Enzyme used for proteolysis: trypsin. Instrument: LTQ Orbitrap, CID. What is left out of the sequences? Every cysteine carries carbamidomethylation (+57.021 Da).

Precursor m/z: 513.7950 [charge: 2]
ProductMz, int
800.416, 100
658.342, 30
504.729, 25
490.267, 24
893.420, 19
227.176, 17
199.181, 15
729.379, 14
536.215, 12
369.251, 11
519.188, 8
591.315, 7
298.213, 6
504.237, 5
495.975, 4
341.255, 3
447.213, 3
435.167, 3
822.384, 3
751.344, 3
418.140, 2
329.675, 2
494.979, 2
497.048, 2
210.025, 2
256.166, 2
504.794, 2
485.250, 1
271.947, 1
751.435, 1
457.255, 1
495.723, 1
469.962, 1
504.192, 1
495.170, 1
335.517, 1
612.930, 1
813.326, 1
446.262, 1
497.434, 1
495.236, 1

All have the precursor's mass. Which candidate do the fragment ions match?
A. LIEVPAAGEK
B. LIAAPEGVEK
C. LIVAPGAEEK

Pick B, LIAAPEGVEK. The b and y ions that match come to 4 for A, 9 for B and 4 for C.

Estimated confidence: very high
Peaks accounted for:
ion	m/z
a2	199.181
b2	227.176
int IAA	256.166
b3	298.213
y6^2	329.675
a4	341.255
b4	369.251
y9^2	457.255
prec-H2O^2	504.794
y6	658.342
y7	729.379
b8	751.435
y8	800.416